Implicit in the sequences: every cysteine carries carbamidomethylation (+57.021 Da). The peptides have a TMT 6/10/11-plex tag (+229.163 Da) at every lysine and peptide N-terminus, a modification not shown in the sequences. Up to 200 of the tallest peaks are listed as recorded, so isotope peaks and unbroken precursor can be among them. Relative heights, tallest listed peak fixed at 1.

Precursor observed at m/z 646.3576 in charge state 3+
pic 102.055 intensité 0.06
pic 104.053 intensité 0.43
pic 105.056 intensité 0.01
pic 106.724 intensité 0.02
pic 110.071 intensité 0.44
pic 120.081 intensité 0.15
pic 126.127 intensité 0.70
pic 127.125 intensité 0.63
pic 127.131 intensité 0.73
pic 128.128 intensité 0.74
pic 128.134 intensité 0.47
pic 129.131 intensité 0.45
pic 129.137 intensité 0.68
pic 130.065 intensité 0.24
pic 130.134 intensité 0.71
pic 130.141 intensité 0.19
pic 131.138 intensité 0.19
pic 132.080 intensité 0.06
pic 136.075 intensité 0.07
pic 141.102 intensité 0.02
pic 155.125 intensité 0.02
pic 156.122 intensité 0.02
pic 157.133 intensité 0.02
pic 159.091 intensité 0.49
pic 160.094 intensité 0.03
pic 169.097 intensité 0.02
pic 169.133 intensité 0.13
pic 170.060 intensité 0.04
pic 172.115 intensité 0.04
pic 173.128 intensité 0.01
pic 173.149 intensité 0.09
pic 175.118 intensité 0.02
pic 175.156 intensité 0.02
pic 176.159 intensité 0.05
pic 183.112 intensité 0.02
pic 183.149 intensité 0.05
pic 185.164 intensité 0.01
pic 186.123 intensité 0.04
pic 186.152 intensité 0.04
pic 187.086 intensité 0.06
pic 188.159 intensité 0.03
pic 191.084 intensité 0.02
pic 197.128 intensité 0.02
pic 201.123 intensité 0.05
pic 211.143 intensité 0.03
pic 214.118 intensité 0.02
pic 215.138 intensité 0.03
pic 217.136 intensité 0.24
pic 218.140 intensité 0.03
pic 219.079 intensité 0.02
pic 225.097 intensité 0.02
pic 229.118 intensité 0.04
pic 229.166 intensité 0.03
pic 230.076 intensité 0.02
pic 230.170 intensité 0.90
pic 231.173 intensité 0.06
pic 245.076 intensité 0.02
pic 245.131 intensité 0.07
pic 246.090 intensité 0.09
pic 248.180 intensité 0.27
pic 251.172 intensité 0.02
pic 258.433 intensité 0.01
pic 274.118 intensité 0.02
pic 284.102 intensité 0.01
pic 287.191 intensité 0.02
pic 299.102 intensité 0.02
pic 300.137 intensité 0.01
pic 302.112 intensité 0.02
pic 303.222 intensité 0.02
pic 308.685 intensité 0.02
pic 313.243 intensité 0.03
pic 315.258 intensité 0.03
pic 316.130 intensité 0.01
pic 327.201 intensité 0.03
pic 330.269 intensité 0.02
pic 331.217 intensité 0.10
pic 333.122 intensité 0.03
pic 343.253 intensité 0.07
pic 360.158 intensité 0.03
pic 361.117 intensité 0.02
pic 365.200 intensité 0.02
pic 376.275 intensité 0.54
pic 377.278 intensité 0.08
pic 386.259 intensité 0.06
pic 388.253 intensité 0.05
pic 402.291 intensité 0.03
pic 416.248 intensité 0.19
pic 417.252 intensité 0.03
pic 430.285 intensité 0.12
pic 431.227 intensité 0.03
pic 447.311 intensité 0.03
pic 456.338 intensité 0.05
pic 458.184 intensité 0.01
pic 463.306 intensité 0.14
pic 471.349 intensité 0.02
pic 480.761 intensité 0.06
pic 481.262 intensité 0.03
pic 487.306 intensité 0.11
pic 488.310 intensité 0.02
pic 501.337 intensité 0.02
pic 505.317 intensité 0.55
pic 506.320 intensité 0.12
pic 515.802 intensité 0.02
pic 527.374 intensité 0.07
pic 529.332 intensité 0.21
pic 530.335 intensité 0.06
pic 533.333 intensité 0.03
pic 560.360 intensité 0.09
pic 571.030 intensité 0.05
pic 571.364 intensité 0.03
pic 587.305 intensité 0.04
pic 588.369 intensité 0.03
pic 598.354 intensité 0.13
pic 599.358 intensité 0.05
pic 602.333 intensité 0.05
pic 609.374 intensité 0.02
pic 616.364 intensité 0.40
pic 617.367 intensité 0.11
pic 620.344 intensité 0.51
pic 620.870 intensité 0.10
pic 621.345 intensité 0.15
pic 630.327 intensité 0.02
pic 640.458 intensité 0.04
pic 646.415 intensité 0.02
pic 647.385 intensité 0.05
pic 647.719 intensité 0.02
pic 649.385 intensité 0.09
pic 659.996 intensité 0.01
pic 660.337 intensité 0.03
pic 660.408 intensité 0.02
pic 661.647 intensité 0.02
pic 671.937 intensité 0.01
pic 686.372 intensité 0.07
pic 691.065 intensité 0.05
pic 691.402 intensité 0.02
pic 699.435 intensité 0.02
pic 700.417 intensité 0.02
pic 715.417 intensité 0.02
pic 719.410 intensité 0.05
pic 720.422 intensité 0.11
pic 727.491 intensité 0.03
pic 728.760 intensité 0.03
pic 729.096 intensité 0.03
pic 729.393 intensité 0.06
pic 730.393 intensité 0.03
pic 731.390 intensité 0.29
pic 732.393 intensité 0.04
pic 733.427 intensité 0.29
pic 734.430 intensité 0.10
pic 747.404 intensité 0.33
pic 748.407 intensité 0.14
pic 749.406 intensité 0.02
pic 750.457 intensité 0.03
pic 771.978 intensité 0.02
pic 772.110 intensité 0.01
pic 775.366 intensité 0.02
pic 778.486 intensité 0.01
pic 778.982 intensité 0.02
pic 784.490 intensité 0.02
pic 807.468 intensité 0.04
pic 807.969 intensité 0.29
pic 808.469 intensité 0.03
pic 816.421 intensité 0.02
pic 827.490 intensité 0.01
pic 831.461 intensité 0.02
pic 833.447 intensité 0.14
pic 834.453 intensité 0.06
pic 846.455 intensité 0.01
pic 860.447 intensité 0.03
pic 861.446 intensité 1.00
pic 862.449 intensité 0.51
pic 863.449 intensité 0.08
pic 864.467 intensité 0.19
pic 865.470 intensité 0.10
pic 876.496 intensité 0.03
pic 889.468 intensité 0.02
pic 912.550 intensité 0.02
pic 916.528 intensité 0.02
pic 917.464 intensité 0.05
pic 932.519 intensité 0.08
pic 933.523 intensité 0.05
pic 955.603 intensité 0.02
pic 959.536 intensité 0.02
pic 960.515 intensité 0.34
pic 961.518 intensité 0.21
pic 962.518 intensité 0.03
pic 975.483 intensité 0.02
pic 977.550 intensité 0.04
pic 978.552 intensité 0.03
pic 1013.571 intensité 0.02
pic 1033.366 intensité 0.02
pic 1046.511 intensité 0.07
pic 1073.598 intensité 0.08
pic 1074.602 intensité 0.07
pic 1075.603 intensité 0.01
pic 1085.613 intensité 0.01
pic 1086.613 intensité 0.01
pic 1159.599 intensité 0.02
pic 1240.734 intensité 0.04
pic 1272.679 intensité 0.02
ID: WLSMNVLMLDEK
Estimated probability: 99%
Modified residues: only the fixed ones
Formula: C82[13C]8H147N17[15N]2O23S2
Calculated monoisotopic mass: 1936.0568 Da
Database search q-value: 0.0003
Protein: Glycine amidinotransferase, mitochondrial (Gatm, Q9D964)
Protein positions: 357-368
Organism: Mus musculus
Observed mass: 1936.051 Da
Explained peaks: E immonium = 102.06; M immonium = 104.05; M immonium iso1 = 105.06; reporter ion = 126.13; reporter ion = 127.13; reporter ion = 127.13; reporter ion = 128.13; reporter ion = 128.13; reporter ion = 129.13; reporter ion = 129.14; reporter ion = 130.13; reporter ion = 130.14; reporter ion = 131.14; W immonium = 159.09; W immonium iso1 = 160.09; int(LS-CO) = 173.13; int(LS-H2O) = 183.11; int(NV-CO) = 186.12; int(SM-CO) = 191.08; int(LS) = 201.12; int(NV) = 214.12; int(LM-CO) = 217.14; int(LM-CO) iso1 = 218.14; int(SM) = 219.08; int(LD) = 229.12; tag ion = 230.17; tag ion iso1 = 231.17; int(DE) = 245.08; int(LM) = 245.13; int(MN) = 246.09; int(NVL) = 327.20; int(SMN) = 333.12; int(MLD) = 360.16; y1+ = 376.28; y1+ iso1 = 377.28; a1+ = 388.25; b1+ = 416.25; b1+ iso1 = 417.25; y6-NH3++ = 480.76; y6-NH3++ iso1 = 481.26; y2-H2O+ = 487.31; y2-H2O+ iso1 = 488.31; a2+ = 501.34; y2+ = 505.32; y2+ iso1 = 506.32; b2+ = 529.33; b2+ iso1 = 530.34; a3+ = 588.37; b3-H2O+ = 598.35; b3-H2O+ iso1 = 599.36; y3-H2O+ = 602.33; b3+ = 616.36; b3+ iso1 = 617.37; y3+ = 620.34; y3+ iso1 = 621.35; y4-H2O+ = 715.42; a4+ = 719.41; b4-H2O+ = 729.39; b4-H2O+ iso1 = 730.39; y4+ = 733.43; y4+ iso1 = 734.43; b4+ = 747.40; b4+ iso1 = 748.41; b4+ iso2 = 749.41; a5+ = 833.45; a5+ iso1 = 834.45; y5-H2O+ = 846.46; b5+ = 861.45; b5+ iso1 = 862.45; b5+ iso2 = 863.45; y5+ = 864.47; y5+ iso1 = 865.47; a6+ = 932.52; a6+ iso1 = 933.52; y6-H2O+ = 959.54; b6+ = 960.52; b6+ iso1 = 961.52; b6+ iso2 = 962.52; y6+ = 977.55; y6+ iso1 = 978.55; b7+ = 1073.60; b7+ iso1 = 1074.60; b7+ iso2 = 1075.60

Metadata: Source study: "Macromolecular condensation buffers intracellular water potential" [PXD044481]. Species sampled: Mus musculus. Sample conditions: material: primary lung fibroblasts; tmt channels: control, hypoosmotic, hyperosmotic, low temperature, high temperature (duplicates) mixed in one run. The sample was digested using trypsin. Instrument: Q Exactive (fragmentation by HCD).